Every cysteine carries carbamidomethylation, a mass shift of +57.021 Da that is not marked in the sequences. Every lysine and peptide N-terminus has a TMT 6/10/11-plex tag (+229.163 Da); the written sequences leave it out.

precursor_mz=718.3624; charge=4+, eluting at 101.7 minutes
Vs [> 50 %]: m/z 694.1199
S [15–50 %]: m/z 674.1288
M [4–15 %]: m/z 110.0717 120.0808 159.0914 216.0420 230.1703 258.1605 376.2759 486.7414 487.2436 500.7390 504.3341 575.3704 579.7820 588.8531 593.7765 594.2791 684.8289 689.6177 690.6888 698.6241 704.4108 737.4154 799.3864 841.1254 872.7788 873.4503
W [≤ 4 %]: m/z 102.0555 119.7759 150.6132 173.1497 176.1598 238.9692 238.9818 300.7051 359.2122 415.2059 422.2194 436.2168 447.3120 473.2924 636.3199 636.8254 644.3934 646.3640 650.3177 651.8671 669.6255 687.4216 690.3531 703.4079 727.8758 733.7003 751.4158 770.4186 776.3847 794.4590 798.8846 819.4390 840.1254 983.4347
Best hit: ERLY[Phospho]EWIS[Phospho]IDKDEAGAK [very high, 99%]
Formula: C114[13C]12H201N26[15N]3O42P2 | Precursor mass error: -2.4 ppm | Backbone bonds with an ion: 14 of 16 | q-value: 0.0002 | Residues the ladder does not order: L3-Y4, S8-I9
Matched peaks: imm. E (102.0555), imm. W (159.0914), imm. Y(ph) (216.0420), whole tag (230.1703), b2^2+ (258.1605), b1 (359.2122), y1 (376.2759), b4^2+ (436.2168), y2 (447.3120), b5^2+ (500.7390), y3 (504.3341), y4 (575.3704), y7^2+ (588.8531), b6^2+ (593.7765), b6^2+ isotope (594.2791), y8^2+ (646.3640), b7^2+ (650.3177), b8-H3PO4^2+ (684.8289), y5 (704.4108), y10-H3PO4^2+ (737.4154), b10-H3PO4^2+ (798.8846), y6 (819.4390), b5-NH3 (983.4347)

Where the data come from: This sample is of Homo sapiens origin. The study examines tyrosine kinase signaling networks downstream of HER2 inhibition in HER2-positive breast cancer cells, using a HER2-targeting DARPin, to look for a common adaptive response program. Phosphotyrosine peptides were enriched and quantified label-free by LC-MS. Peptides were generated by digestion with trypsin. Acquisition details: instrument Q Exactive, fragmentation HCD.